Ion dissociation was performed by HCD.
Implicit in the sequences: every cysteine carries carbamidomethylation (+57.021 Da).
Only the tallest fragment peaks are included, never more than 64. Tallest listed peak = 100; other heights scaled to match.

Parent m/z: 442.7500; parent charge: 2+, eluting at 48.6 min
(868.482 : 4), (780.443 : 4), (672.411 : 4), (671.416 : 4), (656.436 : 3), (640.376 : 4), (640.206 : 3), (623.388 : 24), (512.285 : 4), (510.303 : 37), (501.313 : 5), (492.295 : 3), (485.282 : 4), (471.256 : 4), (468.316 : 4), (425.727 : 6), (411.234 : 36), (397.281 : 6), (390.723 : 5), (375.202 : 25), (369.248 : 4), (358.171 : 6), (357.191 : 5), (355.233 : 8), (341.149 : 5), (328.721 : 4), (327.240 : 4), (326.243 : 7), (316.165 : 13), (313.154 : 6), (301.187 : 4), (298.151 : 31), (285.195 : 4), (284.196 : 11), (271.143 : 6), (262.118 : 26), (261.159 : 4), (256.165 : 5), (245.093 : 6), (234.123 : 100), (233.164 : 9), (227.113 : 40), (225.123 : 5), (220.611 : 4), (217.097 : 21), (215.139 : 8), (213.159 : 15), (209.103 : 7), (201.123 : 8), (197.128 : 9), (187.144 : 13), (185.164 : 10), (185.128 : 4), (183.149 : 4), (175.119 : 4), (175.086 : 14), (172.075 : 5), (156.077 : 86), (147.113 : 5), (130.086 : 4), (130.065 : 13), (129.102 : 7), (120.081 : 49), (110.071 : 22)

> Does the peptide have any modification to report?
No, none to report.

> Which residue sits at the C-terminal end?
Histidine [H].

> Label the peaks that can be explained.
| m/z | ion |
|---|---|
| 156.077 | y1 |
| 227.113 | y2 |
| 298.151 | y3 |
| 411.234 | y4 |
| 510.303 | y5 |
| 623.388 | y6 |
| 262.118 | b2 |
| 375.202 | b3 |
| 209.103 | y2-H2O |
| 245.093 | b2-NH3 |
| 357.191 | b3-H2O |
| 640.376 | b6-H2O |
| 234.123 | a2 |
| 185.128 | internal LA |
| 185.164 | internal LV-CO |
| 213.159 | internal LV |
| 233.164 | internal FL-CO |
| 256.165 | internal LAA |
| 261.159 | internal FL |
| 284.196 | internal VLA |
| 326.243 | internal LVL |
| 355.233 | internal VLAA |
| 397.281 | internal LVLA |
| 110.071 | H immonium |
| 120.081 | F immonium |

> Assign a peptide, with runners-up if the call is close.
NFLVLAAH 90%

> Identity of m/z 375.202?
Ion b3 is the peak at m/z 375.202: the first 3 residues (NFL), charge 1+.

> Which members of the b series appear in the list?
b2 and b3.

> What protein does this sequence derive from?
Ubiquitin-like modifier-activating enzyme ATG7 (ATG7, O95352), residues 247 to 254.

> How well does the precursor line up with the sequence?
Compared with the calculated m/z (442.7531), the error amounts to -6.9 ppm.